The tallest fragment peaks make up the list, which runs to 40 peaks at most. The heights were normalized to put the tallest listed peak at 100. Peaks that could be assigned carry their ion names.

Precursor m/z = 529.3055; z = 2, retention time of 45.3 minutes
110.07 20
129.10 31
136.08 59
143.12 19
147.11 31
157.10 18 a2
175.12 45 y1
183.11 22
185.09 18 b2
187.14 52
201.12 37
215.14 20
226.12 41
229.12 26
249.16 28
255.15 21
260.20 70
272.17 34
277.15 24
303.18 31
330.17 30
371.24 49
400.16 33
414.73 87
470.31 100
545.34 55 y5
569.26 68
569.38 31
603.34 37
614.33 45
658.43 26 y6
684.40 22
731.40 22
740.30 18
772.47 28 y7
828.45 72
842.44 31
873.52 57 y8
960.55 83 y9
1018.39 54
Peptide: PSTNLSGIIR - 99%
Molecular formula: C45H80N14O15; Precursor error: +3.5 ppm; Bonds covered: 6 of 9; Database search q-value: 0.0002; Organism: Neomoorella thermoacetica

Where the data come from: The sample derives from Moorella thermoacetica ATCC 39073. Enzymatic digestion was performed using trypsin. Note that the data were acquired on Orbitrap Fusion Lumos with HCD fragmentation.